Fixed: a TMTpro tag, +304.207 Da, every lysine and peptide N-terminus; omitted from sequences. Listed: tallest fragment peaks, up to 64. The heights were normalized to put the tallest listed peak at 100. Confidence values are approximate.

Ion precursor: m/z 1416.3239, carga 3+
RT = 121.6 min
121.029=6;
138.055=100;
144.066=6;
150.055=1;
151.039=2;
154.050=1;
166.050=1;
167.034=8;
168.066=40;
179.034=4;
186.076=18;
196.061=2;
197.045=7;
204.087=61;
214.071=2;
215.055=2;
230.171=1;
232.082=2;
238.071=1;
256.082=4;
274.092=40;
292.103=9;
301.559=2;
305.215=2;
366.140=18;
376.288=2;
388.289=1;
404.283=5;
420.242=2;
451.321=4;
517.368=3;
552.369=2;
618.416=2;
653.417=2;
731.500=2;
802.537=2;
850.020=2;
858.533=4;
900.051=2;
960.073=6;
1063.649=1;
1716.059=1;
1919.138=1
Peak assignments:
451.321 → y1 +K
552.369 → y2 +T
653.417 → y3 +T
404.283 → b1 +V
517.368 → b2 +L
618.416 → b3 +T
731.500 → b4 +L
802.537 → b5 +A
1063.649 → b7 +NF
376.288 → a1
138.055 → HexNAc fragment
144.066 → HexNAc fragment
168.066 → HexNAc-2H2O
186.076 → HexNAc-H2O
204.087 → HexNAc
274.092 → NeuAc-H2O
292.103 → NeuAc
366.140 → HexHexNAc
858.533 → Y0^2+
960.073 → Y1^2+
1716.059 → Y0
1919.138 → Y1
305.215 → whole tag
Assignment: VLTLAN[Glycan:HexNAc4Hex7NeuAc2]FTTK via the M+2 peak 0.90
Molecular formula: C163[13C]14H292N20[15N]4O92; Matched intensity: 86%; Cleavages seen: 8 of 9; From protein: Thy-1 membrane glycoprotein (Thy1, P01831); Species: Mus musculus; Observed mass: 4245.950 Da (M+2 peak)

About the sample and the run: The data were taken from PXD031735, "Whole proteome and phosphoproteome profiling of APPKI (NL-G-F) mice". The sample derives from Mus musculus. Sample details: material: brain. The digest was prepared with trypsin. Setup: Q Exactive HF, HCD.